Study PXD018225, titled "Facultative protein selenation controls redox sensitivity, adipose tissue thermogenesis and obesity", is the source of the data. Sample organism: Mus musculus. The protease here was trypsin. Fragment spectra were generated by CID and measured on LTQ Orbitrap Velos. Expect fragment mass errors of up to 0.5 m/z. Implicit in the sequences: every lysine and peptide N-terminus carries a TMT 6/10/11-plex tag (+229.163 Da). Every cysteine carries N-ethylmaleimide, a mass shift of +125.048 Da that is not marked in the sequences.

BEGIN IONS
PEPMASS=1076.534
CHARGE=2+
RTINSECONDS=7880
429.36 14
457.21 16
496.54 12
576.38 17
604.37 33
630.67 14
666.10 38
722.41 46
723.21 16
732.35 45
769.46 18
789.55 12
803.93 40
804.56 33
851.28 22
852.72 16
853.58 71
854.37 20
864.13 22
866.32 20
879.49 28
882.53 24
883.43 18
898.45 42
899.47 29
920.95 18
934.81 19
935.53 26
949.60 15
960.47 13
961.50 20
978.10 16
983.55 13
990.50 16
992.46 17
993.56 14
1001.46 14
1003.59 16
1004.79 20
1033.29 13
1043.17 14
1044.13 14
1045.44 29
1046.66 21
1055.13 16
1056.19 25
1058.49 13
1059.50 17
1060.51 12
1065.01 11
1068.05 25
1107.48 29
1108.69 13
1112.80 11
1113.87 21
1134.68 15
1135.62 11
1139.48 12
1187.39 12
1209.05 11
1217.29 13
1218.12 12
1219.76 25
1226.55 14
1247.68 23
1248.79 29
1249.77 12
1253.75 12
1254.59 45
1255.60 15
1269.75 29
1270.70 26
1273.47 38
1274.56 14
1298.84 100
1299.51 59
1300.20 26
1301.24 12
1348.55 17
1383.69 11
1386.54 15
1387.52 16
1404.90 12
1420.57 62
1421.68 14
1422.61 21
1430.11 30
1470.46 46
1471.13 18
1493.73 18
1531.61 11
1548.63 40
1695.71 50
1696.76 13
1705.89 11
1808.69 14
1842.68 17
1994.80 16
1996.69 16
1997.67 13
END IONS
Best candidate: NLFQFCFPAAYYASR
Match probability: 0.99
Close rivals: -
Theoretical neutral mass: 2151.0451 Da | Matched intensity: 29% | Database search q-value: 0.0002 | Protein match: Glucose-6-phosphatase 3 (G6pc3, Q6NSQ9) | Position in protein: 37-51 | Organism: Mus musculus | Precursor neutral mass: 2151.053 Da | Order not shown by the fragments: P8-A9, Y11-R15
Annotation: b(2) 457.21, a(3) 576.38, b(3) 604.37, b(4) 732.35, b(5) 879.49, y(8) 898.45, y(8) isotope 899.47, y(9) 1045.44, b(6) 1107.48, a(7) 1226.55, b(7) 1254.59, b(7) isotope 1255.60, y(10) 1273.47, y(10) isotope 1274.56, y(11) 1420.57, y(11) isotope 1421.68, b(9) 1422.61, b(10) 1493.73, y(12)-17 1531.61, y(12) 1548.63, y(13) 1695.71, y(13) isotope 1696.76, y(14) 1808.69